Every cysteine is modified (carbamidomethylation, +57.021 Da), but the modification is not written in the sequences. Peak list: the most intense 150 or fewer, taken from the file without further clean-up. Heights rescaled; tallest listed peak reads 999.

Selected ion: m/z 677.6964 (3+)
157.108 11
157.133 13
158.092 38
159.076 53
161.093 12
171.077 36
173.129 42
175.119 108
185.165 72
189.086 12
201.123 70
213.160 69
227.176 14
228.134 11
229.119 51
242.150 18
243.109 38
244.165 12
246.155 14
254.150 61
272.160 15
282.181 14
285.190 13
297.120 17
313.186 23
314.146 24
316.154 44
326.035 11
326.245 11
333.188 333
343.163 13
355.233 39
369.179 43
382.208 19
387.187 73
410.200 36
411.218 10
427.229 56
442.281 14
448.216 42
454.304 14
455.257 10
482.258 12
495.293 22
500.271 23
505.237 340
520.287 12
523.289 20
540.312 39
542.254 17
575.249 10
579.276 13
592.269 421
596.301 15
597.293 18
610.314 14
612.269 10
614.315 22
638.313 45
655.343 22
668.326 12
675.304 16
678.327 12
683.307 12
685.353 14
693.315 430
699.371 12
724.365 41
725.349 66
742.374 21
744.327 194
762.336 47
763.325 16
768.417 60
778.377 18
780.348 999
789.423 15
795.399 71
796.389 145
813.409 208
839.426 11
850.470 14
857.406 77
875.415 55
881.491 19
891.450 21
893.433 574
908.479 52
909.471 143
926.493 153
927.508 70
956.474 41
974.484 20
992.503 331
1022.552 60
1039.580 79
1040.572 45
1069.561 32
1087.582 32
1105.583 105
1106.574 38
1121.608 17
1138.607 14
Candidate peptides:
* ASLDLNAGAIIVLSTSGDSAR, probability 99%
Molecular formula: C85H147N25O32; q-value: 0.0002; Protein: Pyruvate kinase (BJF96_g1219, A0A2J8CF38); Protein's organism: Verticillium dahliae; Residues whose order the peaks leave open: A1-S2
Marked peaks:
157.108	y1-H2O
158.092	y1-NH3
159.076	b2
161.093	int ST-CO
171.077	int ST-H2O
173.129	int SL-CO
175.119	y1
185.165	int IV-CO
189.086	int ST
201.123	int SL
213.160	int IV
227.176	int II
228.134	int LN
229.119	int LD
242.150	int GAI
243.109	int NAG
244.165	a3
246.155	y2
254.150	b3-H2O
272.160	b3
313.186	int AGAI
314.146	int NAGA
326.245	int IIV
333.188	y3
343.163	int DLN
355.233	int GAII
369.179	b4-H2O
387.187	b4
448.216	y4
482.258	b5-H2O
500.271	b5
505.237	y5
592.269	y6
596.301	b6-H2O
597.293	b6-NH3
614.315	b6
668.326	b7-NH3
675.304	y7-H2O
685.353	b7
693.315	y7
724.365	b8-H2O
725.349	b8-NH3
742.374	b8
762.336	y8-H2O
763.325	y8-NH3
780.348	y8
795.399	b9-H2O
796.389	b9-NH3
813.409	b9
875.415	y9-H2O
893.433	y9
908.479	b10-H2O
909.471	b10-NH3
926.493	b10
974.484	y10-H2O
992.503	y10
1022.552	b11-NH3
1039.580	b11
1087.582	y11-H2O
1105.583	y11

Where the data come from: The biological material was derived from Verticillium dahliae JR2. Experimental condition: strain: JR2; material: mycelium; medium: potato dextrose medium; time: 72 h growth; extract: GFP-Trap affinity pull-down. Proteins were proteolysed with trypsin. Spectra were acquired on Q Exactive HF. Fragment m/z values are singly charged equivalents where a charge could be assigned, and as recorded otherwise.